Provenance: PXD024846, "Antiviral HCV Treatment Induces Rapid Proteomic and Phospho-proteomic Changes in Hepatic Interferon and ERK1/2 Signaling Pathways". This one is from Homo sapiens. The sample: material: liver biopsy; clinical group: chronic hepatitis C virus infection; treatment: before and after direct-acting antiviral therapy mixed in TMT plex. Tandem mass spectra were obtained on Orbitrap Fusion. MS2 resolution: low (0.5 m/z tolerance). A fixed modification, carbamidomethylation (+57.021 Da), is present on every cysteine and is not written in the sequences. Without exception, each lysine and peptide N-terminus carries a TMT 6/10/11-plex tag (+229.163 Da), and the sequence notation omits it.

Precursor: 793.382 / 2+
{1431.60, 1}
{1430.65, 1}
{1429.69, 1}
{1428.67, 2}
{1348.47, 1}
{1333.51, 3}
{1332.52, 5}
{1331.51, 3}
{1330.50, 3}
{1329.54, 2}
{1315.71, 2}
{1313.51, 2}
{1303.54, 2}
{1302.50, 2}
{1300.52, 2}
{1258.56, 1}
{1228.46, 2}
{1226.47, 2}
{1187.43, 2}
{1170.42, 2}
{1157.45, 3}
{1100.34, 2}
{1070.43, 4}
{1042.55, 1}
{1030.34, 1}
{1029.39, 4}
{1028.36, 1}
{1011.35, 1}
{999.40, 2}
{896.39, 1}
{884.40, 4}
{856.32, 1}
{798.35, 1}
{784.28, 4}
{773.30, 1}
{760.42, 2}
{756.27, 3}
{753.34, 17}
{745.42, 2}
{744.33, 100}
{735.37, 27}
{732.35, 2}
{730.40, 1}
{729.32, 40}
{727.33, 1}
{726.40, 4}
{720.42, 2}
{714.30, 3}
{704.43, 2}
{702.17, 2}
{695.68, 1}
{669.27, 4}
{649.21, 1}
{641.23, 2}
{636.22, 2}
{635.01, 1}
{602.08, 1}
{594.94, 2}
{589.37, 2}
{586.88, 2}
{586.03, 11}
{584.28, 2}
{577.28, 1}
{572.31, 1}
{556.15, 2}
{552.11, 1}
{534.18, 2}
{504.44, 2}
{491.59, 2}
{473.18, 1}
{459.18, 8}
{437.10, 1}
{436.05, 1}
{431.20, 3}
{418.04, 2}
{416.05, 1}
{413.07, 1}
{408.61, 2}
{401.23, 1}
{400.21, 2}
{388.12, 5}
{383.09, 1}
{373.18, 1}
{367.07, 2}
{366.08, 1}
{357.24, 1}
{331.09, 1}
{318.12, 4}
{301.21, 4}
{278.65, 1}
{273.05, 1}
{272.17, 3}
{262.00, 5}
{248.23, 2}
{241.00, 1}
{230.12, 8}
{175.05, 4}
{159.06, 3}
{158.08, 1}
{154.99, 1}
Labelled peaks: 175.05 = y1 +R, 262.00 = y2 +S, 301.21 = b1 +A, 388.12 = b2 +S, 459.18 = b3 +A, 669.27 = b5 +PI, 756.27 = b6 +S, 884.40 = b7 +Q, 1070.43 = b8 +W, 1157.45 = b9 +S, 331.09 = y3-H3PO4, 1029.39 = y9-H3PO4, 1100.34 = y10-H3PO4, 1187.43 = y11-H3PO4, 431.20 = a3, 744.33 = parent-H3PO4++, 784.28 = parent-H2O++, 159.06 = imm. W
Peptide: ASAPISQWSS[+79.9663]SR
Match probability: 0.75
Close rivals: ASAPISQWS[+79.9663]SSR (0.15); ASAPISQWSSS[+79.9663]R (0.05)
The fragments leave the site open.
From protein: Myc target protein 1 (MYCT1, Q8N699); Protein positions: 99-110; Organism: Homo sapiens; Measured neutral mass: 1584.749 Da